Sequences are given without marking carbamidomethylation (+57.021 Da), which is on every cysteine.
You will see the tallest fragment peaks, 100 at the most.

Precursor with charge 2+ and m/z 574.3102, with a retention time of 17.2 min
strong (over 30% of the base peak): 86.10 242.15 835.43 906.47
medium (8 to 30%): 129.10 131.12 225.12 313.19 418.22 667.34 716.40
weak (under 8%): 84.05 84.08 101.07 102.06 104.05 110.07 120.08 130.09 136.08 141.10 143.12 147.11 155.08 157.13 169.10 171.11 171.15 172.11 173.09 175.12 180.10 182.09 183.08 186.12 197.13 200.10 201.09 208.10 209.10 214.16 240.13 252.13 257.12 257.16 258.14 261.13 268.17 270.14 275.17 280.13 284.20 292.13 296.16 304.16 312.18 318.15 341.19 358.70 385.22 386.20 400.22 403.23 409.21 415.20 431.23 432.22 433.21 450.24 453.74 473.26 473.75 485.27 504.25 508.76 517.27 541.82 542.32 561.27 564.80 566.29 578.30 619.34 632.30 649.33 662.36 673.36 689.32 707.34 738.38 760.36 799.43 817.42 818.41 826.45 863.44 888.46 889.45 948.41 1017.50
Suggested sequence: IQAPATYQQK - 99%
Modifications: none
Chemical formula: C51H82N14O16
Precursor mass error: +2.2 ppm
Intensity explained: 75%
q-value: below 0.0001
Protein match: Phosphoglucomutase (GPY51_02885, A0A6L9JIB7)
Order taken from the database: I1-Q2
Fragment matches: 147.11: y1, 275.17: y2, 403.23: y3, 566.29: y4, 667.34: y5, 738.38: y6, 835.43: y7, 418.22: y7(2+), 906.47: y8, 453.74: y8(2+), 242.15: b2, 313.19: b3, 129.10: y1-H2O, 130.09: y1-NH3, 257.16: y2-H2O, 258.14: y2-NH3, 385.22: y3-H2O, 386.20: y3-NH3, 649.33: y5-H2O, 817.42: y7-H2O, 818.41: y7-NH3, 409.21: y7-H2O(2+), 888.46: y8-H2O, 889.45: y8-NH3, 1017.50: y9-NH3, 508.76: y9-H2O(2+), 225.12: b2-NH3, 296.16: b3-NH3, 214.16: a2, 141.10: internal-AP-CO, 155.08: internal-AT-H2O, 169.10: internal-AP, 172.11: internal-QA-CO, 173.09: internal-AT, 200.10: internal-QA, 240.13: internal-APA, 252.13: internal-PAT-H2O, 257.12: internal-QQ, 270.14: internal-PAT, 292.13: internal-YQ, 341.19: internal-APAT, 433.21: internal-PATY, 561.27: internal-PATYQ, 689.32: internal-PATYQQ, 84.05: Imm-Q-NH3, 84.08: Imm-K-NH3, 86.10: Imm-L/I, 101.07: Imm-Q, 136.08: Imm-Y

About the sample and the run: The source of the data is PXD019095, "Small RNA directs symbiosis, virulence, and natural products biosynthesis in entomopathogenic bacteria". Sample organism: Photorhabdus laumondii. Cell pellets lysed in deoxycholate buffer, reduced with TCEP, alkylated with chloroacetamide, trypsin digested, desalted on C18 spin columns; nanoLC C18 30 min gradient on Q Exactive Plus, label-free quantification. The proteins underwent trypsin digestion.